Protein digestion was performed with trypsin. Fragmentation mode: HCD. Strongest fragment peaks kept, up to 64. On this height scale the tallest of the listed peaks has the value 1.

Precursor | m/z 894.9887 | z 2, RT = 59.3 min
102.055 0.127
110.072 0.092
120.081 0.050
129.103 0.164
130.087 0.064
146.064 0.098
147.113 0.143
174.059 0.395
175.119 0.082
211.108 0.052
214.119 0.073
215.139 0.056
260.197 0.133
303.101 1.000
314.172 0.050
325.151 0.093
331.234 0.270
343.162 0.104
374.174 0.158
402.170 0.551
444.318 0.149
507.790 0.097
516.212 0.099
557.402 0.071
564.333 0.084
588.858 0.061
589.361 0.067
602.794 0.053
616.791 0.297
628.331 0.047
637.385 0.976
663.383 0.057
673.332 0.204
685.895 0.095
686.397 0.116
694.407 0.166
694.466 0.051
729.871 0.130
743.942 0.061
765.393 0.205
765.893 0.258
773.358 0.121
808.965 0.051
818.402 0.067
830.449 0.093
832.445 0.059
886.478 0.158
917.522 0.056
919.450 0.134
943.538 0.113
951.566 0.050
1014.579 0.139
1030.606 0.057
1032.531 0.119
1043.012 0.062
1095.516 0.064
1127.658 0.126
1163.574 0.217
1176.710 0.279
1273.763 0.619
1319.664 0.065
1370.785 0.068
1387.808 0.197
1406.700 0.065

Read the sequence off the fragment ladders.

In neutral form, the 2+ precursor at m/z 894.9887 has a mass of 1787.963 Da.

The y-ion series, read from the C-terminus, with a start of 19.018 (water plus a proton):
y1 147.113: +128.095 = K
y2 260.197: +113.084 = L/I
y3 331.234: +71.037 = A
y4 444.318: +113.084 = L/I
y5 557.402: +113.084 = L/I
y6 694.466: +137.064 = H
y8 951.566: +257.100 = possibly A + W, or C(+57.02) + P, or E + Q
y10 1176.710: +225.144 = possibly K + P
y11 1273.763: +97.053 = P
y12 1387.808: +114.045 = N
Gap from the last y ion to MH+: 401.16 = an open gap

b ladder, starting at 1.007 for a proton, read from the N-terminus:
b1 174.059: +173.052 = M with the terminal +42.01
b2 303.101: +129.042 = E
b3 402.170: +99.069 = V
b4 516.212: +114.042 = N
b(n) 1095.516: +579.304 = an open gap

Together the steps give [Acetyl]-MEVNP[225.144][257.100]HLLALK, with each open stretch written as its mass. Mass does not tell L from I, so L stands for either.

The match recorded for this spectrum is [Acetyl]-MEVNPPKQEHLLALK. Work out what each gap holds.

The gap of 225.144 is PK, calculated 225.148.
The gap of 257.100 is QE, calculated 257.101.
The peptide's calculated mass is 1787.960 Da.

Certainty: confident, 99%
Identified fragments: 147.113 -> y1 | 260.197 -> y2 | 331.234 -> y3 | 444.318 -> y4 | 557.402 -> y5 | 694.466 -> y6 | 951.566 -> y8 | 1176.710 -> y10 | 588.858 -> y10²⁺ | 1273.763 -> y11 | 637.385 -> y11²⁺ | 1387.808 -> y12 | 694.407 -> y12²⁺ | 743.942 -> y13²⁺ | 174.059 -> b1 | 303.101 -> b2 | 402.170 -> b3 | 516.212 -> b4 | 1095.516 -> b9 | 616.791 -> b10²⁺ | 673.332 -> b11²⁺ | 729.871 -> b12²⁺ | 765.393 -> b13²⁺ | 129.103 -> y1-H2O | 130.087 -> y1-NH3 | 1370.785 -> y12-NH3 | 685.895 -> y12-NH3²⁺ | 146.064 -> a1 | 374.174 -> a3 | 886.478 -> parent-NH3²⁺ | 214.119 -> int VN | 325.151 -> int EVN-H2O | 343.162 -> int EVN | 102.055 -> immonium E | 110.072 -> immonium H | 589.361 -> y10²⁺ 13C | 686.397 -> y12-NH3²⁺ 13C | 765.893 -> b13²⁺ 13C